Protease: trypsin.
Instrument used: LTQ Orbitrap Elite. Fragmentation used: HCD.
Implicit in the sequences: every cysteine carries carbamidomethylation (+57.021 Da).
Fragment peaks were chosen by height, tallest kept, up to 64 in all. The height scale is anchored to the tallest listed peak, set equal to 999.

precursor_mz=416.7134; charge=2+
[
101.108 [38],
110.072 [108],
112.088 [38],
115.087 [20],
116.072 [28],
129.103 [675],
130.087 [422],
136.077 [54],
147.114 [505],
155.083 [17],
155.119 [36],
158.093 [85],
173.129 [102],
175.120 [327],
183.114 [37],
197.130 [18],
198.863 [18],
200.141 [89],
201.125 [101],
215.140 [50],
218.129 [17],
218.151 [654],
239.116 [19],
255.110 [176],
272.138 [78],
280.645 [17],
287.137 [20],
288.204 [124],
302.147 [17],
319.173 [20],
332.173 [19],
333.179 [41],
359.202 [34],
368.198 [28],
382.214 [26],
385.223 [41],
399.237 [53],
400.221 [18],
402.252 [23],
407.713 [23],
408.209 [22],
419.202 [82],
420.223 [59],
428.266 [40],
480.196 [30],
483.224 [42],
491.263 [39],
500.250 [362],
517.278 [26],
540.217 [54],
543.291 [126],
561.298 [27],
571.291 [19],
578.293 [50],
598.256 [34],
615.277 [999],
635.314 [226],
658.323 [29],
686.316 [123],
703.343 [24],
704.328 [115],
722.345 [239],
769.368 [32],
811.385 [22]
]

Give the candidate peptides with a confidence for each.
{"DRIDDAK": "99%"}

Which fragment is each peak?
615.277 (b5+); 129.103 (y1-H2O+); 218.151 (y2+); 147.114 (y1+); 130.087 (y1-NH3+); 500.250 (b4+); 255.110 (b2-NH3+); 686.316 (b6+); 201.125 (y2-NH3+); 200.141 (y2-H2O+); 272.138 (b2+); 483.224 (b4-NH3+); 333.179 (y3+); 385.223 (b3+); 101.108 (imm(K)); 112.088 (imm(R-NH3)); 359.202 (y6++); 598.256 (b5-NH3+); 658.323 (a6+); 368.198 (b3-NH3+); 561.298 (y5+); 407.713 (parent-H2O++)